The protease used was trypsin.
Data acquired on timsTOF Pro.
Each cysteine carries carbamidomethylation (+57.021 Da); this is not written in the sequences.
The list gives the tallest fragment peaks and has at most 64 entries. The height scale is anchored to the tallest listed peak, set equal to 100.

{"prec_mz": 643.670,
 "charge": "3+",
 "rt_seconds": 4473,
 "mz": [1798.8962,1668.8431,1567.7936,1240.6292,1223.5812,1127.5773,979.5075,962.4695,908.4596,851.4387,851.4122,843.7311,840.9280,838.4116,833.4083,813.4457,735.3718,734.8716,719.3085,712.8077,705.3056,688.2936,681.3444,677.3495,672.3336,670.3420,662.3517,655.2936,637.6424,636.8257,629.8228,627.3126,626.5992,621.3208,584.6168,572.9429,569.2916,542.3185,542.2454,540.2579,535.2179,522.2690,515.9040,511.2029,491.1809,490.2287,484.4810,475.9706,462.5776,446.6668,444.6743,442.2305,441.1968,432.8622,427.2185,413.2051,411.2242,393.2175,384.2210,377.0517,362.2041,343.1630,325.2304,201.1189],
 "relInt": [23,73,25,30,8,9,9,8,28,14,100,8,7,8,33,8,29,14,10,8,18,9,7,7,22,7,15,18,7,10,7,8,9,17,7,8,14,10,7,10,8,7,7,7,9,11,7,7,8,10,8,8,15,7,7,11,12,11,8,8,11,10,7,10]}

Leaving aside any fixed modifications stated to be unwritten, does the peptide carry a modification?
No reportable modification.

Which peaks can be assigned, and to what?
| m/z | ion |
|---|---|
| 411.2242 | y3 +TYK |
| 540.2579 | y4 +E |
| 655.2936 | y5 +D |
| 851.4122 | y7 +PV |
| 979.5075 | y8 +K |
| 1240.6292 | y10 +NF |
| 677.3495 | y11^2 +L |
| 734.8716 | y12^2 +D |
| 1567.7936 | y13 +V |
| 1668.8431 | y14 +T |
| 908.4596 | y15^2 +F |
| 362.2041 | b3 +IFT |
| 393.2175 | y3-H2O |
| 833.4083 | y7-H2O |
| 962.4695 | y8-NH3 |
| 1223.5812 | y10-NH3 |
| 1798.8962 | y15-NH3 |
| 343.1630 | int DLN |
| 441.1968 | int PVDE |
| 442.2305 | int VDLN |
| 490.2287 | int DLNF |
| 542.2454 | int PVDET |
| 705.3056 | int PVDETY |

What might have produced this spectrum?
IFTVDLNFKPVDETYK (near certain)

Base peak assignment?
m/z 851.4122 is assigned as y7, that is, the last 7 residues (PVDETYK), charge 1+.

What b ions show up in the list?
b3.

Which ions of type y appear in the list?
y3, y4, y5, y7, y8, y10, y11, y12, y13, y14 and y15.

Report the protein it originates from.
Alpha-2-macroglobulin-like isoform X1 (LOC113115110, A0A6P6QXQ1, Carassius auratus), residues 144 to 159; it is shared, with other genes numbering 1.